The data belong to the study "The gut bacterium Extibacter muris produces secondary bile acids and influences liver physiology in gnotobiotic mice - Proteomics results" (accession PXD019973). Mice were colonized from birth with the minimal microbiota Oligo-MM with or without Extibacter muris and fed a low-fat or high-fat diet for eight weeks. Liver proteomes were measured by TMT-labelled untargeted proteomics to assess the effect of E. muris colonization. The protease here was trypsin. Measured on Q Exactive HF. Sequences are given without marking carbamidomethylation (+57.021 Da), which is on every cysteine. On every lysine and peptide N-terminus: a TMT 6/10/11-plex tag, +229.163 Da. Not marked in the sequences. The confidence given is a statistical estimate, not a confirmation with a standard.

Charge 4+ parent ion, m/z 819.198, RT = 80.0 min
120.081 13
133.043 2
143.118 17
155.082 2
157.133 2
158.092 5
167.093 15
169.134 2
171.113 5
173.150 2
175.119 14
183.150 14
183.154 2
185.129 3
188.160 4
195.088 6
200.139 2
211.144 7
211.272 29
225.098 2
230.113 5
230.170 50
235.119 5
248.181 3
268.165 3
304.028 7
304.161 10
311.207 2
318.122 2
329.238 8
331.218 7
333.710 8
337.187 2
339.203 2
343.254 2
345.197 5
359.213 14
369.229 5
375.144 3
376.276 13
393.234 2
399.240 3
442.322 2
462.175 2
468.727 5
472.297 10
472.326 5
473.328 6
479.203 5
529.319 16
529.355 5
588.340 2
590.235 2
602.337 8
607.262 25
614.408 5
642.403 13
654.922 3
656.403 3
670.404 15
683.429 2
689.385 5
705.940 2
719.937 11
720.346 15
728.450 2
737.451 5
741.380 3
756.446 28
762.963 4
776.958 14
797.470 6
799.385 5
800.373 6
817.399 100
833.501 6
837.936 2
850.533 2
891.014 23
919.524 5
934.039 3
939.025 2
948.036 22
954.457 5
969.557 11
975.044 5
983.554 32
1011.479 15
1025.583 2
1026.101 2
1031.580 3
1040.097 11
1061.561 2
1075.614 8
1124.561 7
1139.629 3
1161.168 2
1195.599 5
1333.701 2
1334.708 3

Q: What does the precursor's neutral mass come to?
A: Result 3272.763 Da; calc: (m/z − 1.00728) × 4.

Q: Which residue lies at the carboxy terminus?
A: R = arginine.

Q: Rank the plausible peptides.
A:
- ELGLNPEKVNIDGGAIALGHPLGASGCR | 99%

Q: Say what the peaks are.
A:
m/z 817.399: y8
m/z 230.170: whole tag
m/z 983.554: b15^2+
m/z 756.446: b5
m/z 607.262: y6
m/z 891.014: b12^2+
m/z 948.036: b14^2+
m/z 143.118: int LG-28
m/z 529.319: b3
m/z 720.346: y7
m/z 670.404: b8^2+
m/z 167.093: int GH-28
m/z 1011.479: y10
m/z 359.213: b1
m/z 183.150: int PL-28
m/z 175.119: y1
m/z 776.958: b10^2+
m/z 642.403: b4
m/z 719.937: b9^2+
m/z 1040.097: b16^2+
m/z 472.297: b2
m/z 1075.614: b17^2+
m/z 1124.561: y11
m/z 211.144: int PL
m/z 331.218: a1
m/z 833.501: b11^2+
m/z 195.088: int GH
m/z 800.373: y8-17
m/z 797.470: int PEKVN
m/z 975.044: b15-17^2+
m/z 171.113: int LG
m/z 1195.599: y12
m/z 799.385: y8-18
m/z 954.457: y9
m/z 468.727: y9-18^2+
m/z 479.203: y4
m/z 919.524: b13^2+
m/z 158.092: y1-17
m/z 614.408: a4
m/z 235.119: int HP
m/z 185.129: int AI
m/z 268.165: int PLG
m/z 375.144: y3-17
m/z 1031.580: b16-17^2+
m/z 590.235: y6-17
m/z 133.043: C(cam) immonium
m/z 339.203: int PLGA
m/z 728.450: a5
m/z 683.429: int PEKV
m/z 939.025: b14-18^2+
m/z 318.122: y2-17
m/z 462.175: y4-17
m/z 157.133: int AI-28